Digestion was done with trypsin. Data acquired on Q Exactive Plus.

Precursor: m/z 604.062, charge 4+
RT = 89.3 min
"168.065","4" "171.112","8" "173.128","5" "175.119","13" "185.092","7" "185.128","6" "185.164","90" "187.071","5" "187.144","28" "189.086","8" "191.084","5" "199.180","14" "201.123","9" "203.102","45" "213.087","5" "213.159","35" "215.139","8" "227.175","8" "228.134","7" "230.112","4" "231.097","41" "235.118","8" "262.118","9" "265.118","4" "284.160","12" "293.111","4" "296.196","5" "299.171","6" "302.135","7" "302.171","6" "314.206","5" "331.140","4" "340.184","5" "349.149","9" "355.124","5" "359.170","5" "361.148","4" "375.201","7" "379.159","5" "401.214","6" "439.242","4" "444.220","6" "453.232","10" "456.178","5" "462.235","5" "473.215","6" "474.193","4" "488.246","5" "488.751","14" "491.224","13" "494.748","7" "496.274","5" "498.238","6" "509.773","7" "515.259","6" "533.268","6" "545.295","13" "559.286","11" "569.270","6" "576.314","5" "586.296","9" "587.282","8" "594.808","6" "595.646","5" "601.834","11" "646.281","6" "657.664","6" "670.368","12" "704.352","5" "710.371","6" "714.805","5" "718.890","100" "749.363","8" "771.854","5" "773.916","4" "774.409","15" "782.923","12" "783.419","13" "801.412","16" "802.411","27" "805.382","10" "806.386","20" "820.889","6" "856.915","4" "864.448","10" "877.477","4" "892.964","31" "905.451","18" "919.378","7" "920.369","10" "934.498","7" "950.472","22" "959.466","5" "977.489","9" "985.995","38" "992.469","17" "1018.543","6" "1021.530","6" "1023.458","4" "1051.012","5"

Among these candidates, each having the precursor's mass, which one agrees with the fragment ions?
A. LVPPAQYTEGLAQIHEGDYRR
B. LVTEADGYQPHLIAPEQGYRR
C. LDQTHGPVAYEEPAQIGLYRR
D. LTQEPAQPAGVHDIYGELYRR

Select B (LVTEADGYQPHLIAPEQGYRR). Count the b and y ions that match: 5 for A, 18 for B, 4 for C and 2 for D.

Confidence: 0.99
Fragment assignments:
mz,ion
173.128,internal VT-CO
175.119,y1
185.128,internal IA
185.164,a2
187.071,internal AD
199.180,internal LI-CO
201.123,internal VT
203.102,internal TE-CO
213.087,internal TE-H2O
213.159,b2
227.175,internal LI
231.097,internal TE
235.118,internal PH
296.196,b3-H2O
302.135,internal TEA
314.206,b3
340.184,y5^2+
349.149,internal GYQ
444.220,y7-H2O^2+
453.232,y7^2+
488.751,y8^2+
496.274,b5-H2O
545.295,y9^2+
595.646,y15^3+
601.834,y10^2+
657.664,y17^3+
670.368,y11^2+
710.371,b13-H2O^2+
718.890,y12^2+
773.916,y13-H2O^2+
774.409,y13-NH3^2+
782.923,y13^2+
783.419,y13^2+ isotope
864.448,y14^2+
892.964,y15^2+
905.451,y7
950.472,y16^2+
977.489,y17-NH3^2+
985.995,y17^2+